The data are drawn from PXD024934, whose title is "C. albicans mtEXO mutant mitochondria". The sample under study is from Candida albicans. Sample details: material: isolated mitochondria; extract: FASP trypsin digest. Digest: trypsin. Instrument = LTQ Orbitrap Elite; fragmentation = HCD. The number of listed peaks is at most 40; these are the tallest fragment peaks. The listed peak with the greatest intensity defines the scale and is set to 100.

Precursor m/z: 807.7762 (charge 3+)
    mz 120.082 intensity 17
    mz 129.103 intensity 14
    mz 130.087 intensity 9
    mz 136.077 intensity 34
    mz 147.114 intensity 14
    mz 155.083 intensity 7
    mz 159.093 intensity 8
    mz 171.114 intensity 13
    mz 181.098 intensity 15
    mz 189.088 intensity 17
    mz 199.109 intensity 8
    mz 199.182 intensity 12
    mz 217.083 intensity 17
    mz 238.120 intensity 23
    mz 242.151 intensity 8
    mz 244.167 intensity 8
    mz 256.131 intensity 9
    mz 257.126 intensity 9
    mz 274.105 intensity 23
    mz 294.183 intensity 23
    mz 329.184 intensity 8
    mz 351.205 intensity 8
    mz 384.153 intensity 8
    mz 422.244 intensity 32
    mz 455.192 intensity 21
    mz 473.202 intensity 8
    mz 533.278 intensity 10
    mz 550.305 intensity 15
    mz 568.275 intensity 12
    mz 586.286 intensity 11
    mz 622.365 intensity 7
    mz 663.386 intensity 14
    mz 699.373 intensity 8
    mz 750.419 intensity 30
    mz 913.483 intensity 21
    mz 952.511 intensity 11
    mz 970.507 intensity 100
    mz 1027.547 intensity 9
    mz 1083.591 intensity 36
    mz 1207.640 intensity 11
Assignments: imm F 120.082, y1-H2O 129.103, y1-NH3 130.087, imm Y 136.077, y1 147.114, GP internal 155.083, GL internal 171.114, PT-H2O internal 181.098, a2 189.088, PT internal 199.109, b2 217.083, GPT-H2O internal 238.120, LQ internal 242.151, GPT internal 256.131, QGA internal 257.126, b3 274.105, y2 294.183, SLQ internal 329.184, b5-H2O 384.153, y4 422.244, b6-H2O 455.192, b6 473.202, y5-NH3 533.278, y5 550.305, b7-H2O 568.275, b7 586.286, y6 663.386, b8 699.373, y7 750.419, y8 913.483, b11-H2O 952.511, y9 970.507, b12 1027.547, y10 1083.591, b14-H2O 1207.640
Top hit: SEGAGALLTGLGPTILGYSLQGAFK (99%)
Mods: none; Calculated monoisotopic mass: 2420.2951 Da; Error: +4.8 ppm; Matched intensity: 94%; Cleavages seen: 15 of 24; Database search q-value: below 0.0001; Source protein: Mitochondrial thiamine pyrophosphate carrier 1 (MIR1, Q5AP79); Location: 66-90; Species: Candida albicans; Observed mass: 2420.307 Da